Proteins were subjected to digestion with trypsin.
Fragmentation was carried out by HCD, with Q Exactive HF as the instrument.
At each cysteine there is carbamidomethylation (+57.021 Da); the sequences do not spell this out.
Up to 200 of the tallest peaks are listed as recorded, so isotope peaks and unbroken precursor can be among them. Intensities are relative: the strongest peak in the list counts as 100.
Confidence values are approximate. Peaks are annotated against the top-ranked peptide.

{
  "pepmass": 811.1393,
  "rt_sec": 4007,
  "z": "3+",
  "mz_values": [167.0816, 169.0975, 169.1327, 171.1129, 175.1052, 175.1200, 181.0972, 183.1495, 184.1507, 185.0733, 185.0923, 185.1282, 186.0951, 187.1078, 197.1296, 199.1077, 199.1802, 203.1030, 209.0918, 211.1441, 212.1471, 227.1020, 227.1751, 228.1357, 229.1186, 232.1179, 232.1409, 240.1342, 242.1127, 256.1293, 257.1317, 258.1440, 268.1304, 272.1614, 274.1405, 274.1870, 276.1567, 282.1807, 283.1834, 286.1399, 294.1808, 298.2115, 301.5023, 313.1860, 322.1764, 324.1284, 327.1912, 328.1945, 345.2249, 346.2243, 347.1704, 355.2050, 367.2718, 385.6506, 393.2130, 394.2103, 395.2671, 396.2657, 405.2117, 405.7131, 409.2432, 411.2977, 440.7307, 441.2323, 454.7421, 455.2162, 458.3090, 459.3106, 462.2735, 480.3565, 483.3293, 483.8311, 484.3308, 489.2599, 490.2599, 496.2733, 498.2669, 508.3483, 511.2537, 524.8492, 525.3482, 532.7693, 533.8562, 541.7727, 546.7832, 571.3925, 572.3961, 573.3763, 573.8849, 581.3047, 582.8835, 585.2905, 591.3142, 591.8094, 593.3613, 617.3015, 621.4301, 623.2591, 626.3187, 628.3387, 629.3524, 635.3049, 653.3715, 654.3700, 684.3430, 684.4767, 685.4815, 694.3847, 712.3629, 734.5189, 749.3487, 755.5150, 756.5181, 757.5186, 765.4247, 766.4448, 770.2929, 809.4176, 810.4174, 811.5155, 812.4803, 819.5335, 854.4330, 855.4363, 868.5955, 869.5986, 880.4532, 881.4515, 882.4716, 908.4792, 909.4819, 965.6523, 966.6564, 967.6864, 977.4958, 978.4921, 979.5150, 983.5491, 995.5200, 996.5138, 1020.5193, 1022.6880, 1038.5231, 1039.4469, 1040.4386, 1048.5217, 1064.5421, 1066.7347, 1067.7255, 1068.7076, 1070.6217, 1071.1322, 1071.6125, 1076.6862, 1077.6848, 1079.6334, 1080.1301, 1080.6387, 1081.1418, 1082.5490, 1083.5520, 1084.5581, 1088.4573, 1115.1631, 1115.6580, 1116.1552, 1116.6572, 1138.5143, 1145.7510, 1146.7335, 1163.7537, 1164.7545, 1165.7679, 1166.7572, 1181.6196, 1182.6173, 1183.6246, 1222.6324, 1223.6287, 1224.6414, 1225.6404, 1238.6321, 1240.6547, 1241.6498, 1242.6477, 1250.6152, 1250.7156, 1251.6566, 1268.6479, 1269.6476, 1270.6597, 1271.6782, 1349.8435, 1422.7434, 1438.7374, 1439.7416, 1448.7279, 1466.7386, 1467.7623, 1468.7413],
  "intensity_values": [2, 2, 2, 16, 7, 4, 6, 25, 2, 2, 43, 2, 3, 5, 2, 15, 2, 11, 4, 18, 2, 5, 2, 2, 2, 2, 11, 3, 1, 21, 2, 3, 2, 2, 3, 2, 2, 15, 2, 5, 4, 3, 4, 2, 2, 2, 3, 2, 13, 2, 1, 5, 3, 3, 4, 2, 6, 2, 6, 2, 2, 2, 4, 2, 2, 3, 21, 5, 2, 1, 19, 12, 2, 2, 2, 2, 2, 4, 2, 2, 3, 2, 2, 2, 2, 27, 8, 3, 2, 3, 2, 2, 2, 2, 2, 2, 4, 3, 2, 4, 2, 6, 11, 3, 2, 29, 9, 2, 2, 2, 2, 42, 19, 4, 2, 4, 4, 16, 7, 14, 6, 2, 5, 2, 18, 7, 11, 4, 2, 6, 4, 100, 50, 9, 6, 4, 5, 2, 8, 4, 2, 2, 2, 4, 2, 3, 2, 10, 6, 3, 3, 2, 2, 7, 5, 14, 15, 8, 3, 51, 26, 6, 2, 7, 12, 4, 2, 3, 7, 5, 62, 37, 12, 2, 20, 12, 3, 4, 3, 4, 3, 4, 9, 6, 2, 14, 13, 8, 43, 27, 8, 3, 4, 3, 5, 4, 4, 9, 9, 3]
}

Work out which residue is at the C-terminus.
That is arginine (R).

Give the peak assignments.
| m/z | ion |
|---|---|
| 169.0975 | internal-AP |
| 171.1129 | internal-LG |
| 175.1052 | a2+ |
| 175.1200 | y1+ |
| 181.0972 | internal-PT-H2O |
| 183.1495 | internal-PL-CO |
| 184.1507 | internal-PL-CO iso1 |
| 185.0923 | b2-H2O+ |
| 185.1282 | internal-LA |
| 186.0951 | b2-H2O+ iso1 |
| 187.1078 | internal-VS |
| 199.1077 | internal-PT |
| 199.1802 | internal-LL-CO |
| 203.1030 | b2+ |
| 209.0918 | internal-PE-H2O |
| 211.1441 | internal-PL |
| 212.1471 | internal-PL iso1 |
| 227.1020 | internal-PE |
| 227.1751 | internal-LL |
| 229.1186 | internal-LD |
| 232.1409 | y2+ |
| 256.1293 | b3-H2O+ |
| 257.1317 | b3-H2O+ iso1 |
| 268.1304 | internal-SPT-H2O |
| 274.1405 | b3+ |
| 282.1807 | internal-PLA |
| 283.1834 | internal-PLA iso1 |
| 286.1399 | internal-SPT |
| 298.2115 | internal-LAL |
| 345.2249 | y3+ |
| 395.2671 | internal-PLAL |
| 409.2432 | internal-PTPL |
| 411.2977 | internal-LALL |
| 455.2162 | internal-PELD |
| 458.3090 | y4+ |
| 459.3106 | y4+ iso1 |
| 483.3293 | y9++ |
| 483.8311 | y9++ iso1 |
| 484.3308 | y9++ iso2 |
| 508.3483 | internal-PLALL |
| 524.8492 | y10-H2O++ |
| 525.3482 | y10-H2O++ iso1 |
| 532.7693 | b10-H2O++ |
| 533.8562 | y10++ |
| 541.7727 | b10++ |
| 571.3925 | y5+ |
| 572.3961 | y5+ iso1 |
| 573.3763 | y11-H2O++ |
| 581.3047 | internal-PTRPE |
| 591.3142 | b11++ |
| 621.4301 | internal-PLALLL |
| 626.3187 | b12-NH3++ |
| 628.3387 | b6+ |
| 684.4767 | y6+ |
| 685.4815 | y6+ iso1 |
| 694.3847 | internal-PTRPEL |
| 755.5150 | y7+ |
| 756.5181 | y7+ iso1 |
| 757.5186 | y7+ iso2 |
| 854.4330 | b8+ |
| 855.4363 | b8+ iso1 |
| 868.5955 | y8+ |
| 869.5986 | y8+ iso1 |
| 965.6523 | y9+ |
| 966.6564 | y9+ iso1 |
| 1064.5421 | b10-H2O+ |
| 1070.6217 | y20-H2O++ |
| 1071.1322 | y20-H2O++ iso1 |
| 1079.6334 | y20++ |
| 1080.1301 | y20++ iso1 |
| 1080.6387 | y20++ iso2 |
| 1081.1418 | y20++ iso3 |
| 1082.5490 | b10+ |
| 1083.5520 | b10+ iso1 |
| 1084.5581 | b10+ iso2 |
| 1115.1631 | y21++ |
| 1115.6580 | y21++ iso1 |
| 1116.1552 | y21++ iso2 |
| 1116.6572 | y21++ iso3 |
| 1145.7510 | y11-H2O+ |
| 1146.7335 | y11-NH3+ |
| 1163.7537 | y11+ |
| 1164.7545 | y11+ iso1 |
| 1165.7679 | y11+ iso2 |
| 1181.6196 | b11+ |
| 1182.6173 | b11+ iso1 |
| 1183.6246 | b11+ iso2 |
| 1240.6547 | a12+ |
| 1241.6498 | a12+ iso1 |
| 1242.6477 | a12+ iso2 |
| 1268.6479 | b12+ |
| 1269.6476 | b12+ iso1 |
| 1270.6597 | b12+ iso2 |
| 1349.8435 | y13+ |
| 1448.7279 | b14-H2O+ |
| 1466.7386 | b14+ |

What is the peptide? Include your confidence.
TTAPTRPELDVSPTPLALLLLGR
ID confidence: 99%

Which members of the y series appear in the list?
y1, y2, y3, y4, y5, y6, y7, y8, y9, y10, y11, y13, y20 and y21.

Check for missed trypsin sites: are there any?
None present.

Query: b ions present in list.
b2, b3, b6, b8, b10, b11, b12 and b14.